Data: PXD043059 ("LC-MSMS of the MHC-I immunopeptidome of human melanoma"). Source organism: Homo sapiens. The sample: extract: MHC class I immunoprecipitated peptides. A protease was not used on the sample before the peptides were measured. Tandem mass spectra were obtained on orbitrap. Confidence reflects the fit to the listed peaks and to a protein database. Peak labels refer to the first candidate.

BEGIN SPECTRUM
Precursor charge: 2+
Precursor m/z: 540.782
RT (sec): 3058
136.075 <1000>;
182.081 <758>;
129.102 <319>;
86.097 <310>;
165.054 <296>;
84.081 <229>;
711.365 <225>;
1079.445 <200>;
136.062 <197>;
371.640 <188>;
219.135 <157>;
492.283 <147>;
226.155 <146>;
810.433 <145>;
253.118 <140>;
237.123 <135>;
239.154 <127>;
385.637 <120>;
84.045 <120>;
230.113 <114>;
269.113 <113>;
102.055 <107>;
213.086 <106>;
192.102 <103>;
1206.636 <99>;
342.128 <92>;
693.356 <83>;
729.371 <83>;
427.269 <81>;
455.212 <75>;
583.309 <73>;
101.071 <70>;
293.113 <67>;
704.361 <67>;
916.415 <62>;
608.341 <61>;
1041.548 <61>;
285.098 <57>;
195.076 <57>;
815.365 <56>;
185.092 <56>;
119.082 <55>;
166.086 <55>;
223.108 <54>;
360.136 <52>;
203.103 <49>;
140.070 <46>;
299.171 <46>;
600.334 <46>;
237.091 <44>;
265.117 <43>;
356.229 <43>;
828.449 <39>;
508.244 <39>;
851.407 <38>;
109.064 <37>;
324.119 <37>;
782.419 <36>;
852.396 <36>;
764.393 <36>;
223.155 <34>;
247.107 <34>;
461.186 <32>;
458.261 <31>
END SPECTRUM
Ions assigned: immonium E-H2O 84.05 | immonium K-NH3 84.08 | immonium L/I 86.10 | immonium Q 101.07 | a(1) 102.06 | immonium Y 136.08 | y(1) 182.08 | a(2) 203.10 | b(2)-H2O 213.09 | y(2) 253.12 | internal QVA 299.17 | b(3)-H2O 342.13 | internal KQV 356.23 | b(3) 360.14 | internal KQVA 427.27 | b(4)-H2O 455.21 | b(5)-H2O 583.31 | y(5) 608.34 | b(6)-H2O 711.37 | b(6) 729.37 | b(7)-H2O 810.43 | b(7) 828.45
ID: ETELKQVAY
Reliability: 99%
Alternatives: nothing close
Theoretical neutral mass: 1079.5499 Da; Matched intensity: 51%; Bonds covered: 5 of 8; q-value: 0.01; From protein: Adenylyl cyclase-associated protein 2 (CAP2, P40123); Protein positions: 347-355; Species: Homo sapiens; Neutral mass: 1079.549 Da; Order taken from the database: E1-E3, K5-Q6